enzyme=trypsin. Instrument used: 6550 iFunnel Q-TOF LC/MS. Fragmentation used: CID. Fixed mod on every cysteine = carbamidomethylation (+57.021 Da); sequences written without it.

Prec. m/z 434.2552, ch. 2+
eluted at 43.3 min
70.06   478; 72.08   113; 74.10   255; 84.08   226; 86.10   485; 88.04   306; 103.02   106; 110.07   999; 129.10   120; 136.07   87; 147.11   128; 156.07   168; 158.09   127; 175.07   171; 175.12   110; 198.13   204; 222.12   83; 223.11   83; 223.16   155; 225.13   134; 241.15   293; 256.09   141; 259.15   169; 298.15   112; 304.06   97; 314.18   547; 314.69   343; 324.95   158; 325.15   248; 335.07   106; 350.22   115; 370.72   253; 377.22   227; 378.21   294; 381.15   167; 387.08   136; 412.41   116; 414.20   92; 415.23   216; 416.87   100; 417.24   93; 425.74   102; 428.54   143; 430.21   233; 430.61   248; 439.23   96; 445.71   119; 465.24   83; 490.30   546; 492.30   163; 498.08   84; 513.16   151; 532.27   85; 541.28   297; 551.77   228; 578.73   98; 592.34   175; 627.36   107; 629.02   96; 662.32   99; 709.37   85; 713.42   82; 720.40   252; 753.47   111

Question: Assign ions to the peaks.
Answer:
mz,ion
110.07,imm(H)
314.18,y5++
490.30,y4+
86.10,imm(L/I)
378.21,b3+
241.15,b2+
370.72,y6++
377.22,y3+
592.34,b5+
158.09,y1-NH3+
350.22,a3+
72.08,imm(V)
175.12,y1+
425.74,precursor-NH3++

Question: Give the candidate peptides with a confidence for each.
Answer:
1. [Formyl]-VLHITTR 0.85

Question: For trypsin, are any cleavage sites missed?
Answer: Zero.

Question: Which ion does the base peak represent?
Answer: It is imm(H) at m/z 110.07: the immonium ion of histidine.

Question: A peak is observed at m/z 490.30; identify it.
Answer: The annotation at m/z 490.30 is y4+, which stands for the last 4 residues (ITTR), charge 1+.